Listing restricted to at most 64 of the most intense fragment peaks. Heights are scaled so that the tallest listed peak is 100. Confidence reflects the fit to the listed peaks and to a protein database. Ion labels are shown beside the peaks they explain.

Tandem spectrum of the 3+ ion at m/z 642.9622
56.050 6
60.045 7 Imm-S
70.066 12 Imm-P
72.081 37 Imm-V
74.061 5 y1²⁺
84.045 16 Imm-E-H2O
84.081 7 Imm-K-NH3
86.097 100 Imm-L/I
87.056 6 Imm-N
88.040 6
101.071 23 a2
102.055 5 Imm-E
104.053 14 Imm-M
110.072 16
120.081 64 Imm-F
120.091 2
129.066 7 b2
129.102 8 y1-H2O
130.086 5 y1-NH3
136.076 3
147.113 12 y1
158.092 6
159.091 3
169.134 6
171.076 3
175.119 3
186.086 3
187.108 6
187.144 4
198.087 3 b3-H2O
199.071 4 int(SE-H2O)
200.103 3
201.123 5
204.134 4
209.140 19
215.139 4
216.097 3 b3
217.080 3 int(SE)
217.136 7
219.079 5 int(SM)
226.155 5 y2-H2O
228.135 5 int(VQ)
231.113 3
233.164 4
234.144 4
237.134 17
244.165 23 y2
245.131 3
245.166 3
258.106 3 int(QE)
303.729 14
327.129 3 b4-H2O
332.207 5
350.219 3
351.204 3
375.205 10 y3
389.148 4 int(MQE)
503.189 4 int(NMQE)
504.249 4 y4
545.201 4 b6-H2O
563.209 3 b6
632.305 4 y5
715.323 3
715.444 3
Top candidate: AGSESMVQFLNMQEMPK [firm, 99%]
Modified residues: none; Formula: C81H131N21O27S3; Explained intensity: 71%; Cleavages seen: 8 of 16; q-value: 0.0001; Precursor neutral mass: 1925.865 Da; Residues whose order the peaks leave open: A1-G2, E4-M6, V7-M12

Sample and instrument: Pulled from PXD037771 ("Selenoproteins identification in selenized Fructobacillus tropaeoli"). Material from Fructobacillus tropaeoli was analysed. The sample: strain: CRL 2034; material: cell-free extract; medium: MRSf; time: 24 h growth; extract: size-exclusion chromatography selenium peak fraction, trypsin digest. Peptides were generated by digestion with trypsin. Which instrument and fragmentation? Q Exactive HF and HCD.